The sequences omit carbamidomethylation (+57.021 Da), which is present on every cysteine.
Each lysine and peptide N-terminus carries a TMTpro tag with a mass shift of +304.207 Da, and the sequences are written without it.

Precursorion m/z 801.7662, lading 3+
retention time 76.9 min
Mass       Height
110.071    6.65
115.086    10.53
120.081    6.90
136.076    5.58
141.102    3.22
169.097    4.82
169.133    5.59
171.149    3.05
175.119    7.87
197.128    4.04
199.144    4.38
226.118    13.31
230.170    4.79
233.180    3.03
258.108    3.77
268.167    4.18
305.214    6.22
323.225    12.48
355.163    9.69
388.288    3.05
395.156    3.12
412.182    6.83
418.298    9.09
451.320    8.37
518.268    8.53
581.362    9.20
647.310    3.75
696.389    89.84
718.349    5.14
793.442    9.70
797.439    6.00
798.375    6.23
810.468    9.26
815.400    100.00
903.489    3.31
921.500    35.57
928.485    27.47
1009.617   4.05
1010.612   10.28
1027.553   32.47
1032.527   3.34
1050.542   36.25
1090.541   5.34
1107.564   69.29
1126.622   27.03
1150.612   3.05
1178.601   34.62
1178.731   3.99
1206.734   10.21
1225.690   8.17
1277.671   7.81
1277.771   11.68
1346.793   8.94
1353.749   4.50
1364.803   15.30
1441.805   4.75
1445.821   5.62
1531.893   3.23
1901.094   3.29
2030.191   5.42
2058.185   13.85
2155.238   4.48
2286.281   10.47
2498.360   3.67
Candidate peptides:
  IYDPQEGAVVVLPAESQQR, 99%
Error: +0.1 ppm | Bond coverage: 16 of 18 | Protein: Testis expressed gene 10 (Predicted) (Tex10, A6KJF4) | Location: 599-617 | Protein's organism: Rattus norvegicus | Order not shown by the fragments: S16-Q18
Peak annotations:
136.076	immonium Y
141.102	internal-PA-28
169.097	internal-PA
171.149	internal-VV-28
175.119	y1
199.144	internal-VV
226.118	internal-PQ
258.108	internal-QE
305.214	whole tag
355.163	internal-PQE
412.182	internal-PQEG
418.298	b1
518.268	y4
581.362	b2
647.310	y5
696.389	b3
718.349	y6
793.442	b4
798.375	y7-17
815.400	y7
903.489	b5-18
921.500	b5
928.485	y8
1027.553	y9
1032.527	b6-18
1050.542	b6
1090.541	b7-17
1107.564	b7
1126.622	y10
1150.612	a8
1178.601	b8
1225.690	y11
1277.671	b9
1353.749	y13

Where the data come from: Origin (species): Rattus norvegicus. Sample conditions: material: hippocampus; time: aged (70 weeks old at start); tmt mix: ethanol gavage and water gavage rats; fraction: 20. The proteins underwent trypsin digestion. Measurements were performed with Q Exactive HF as the instrument.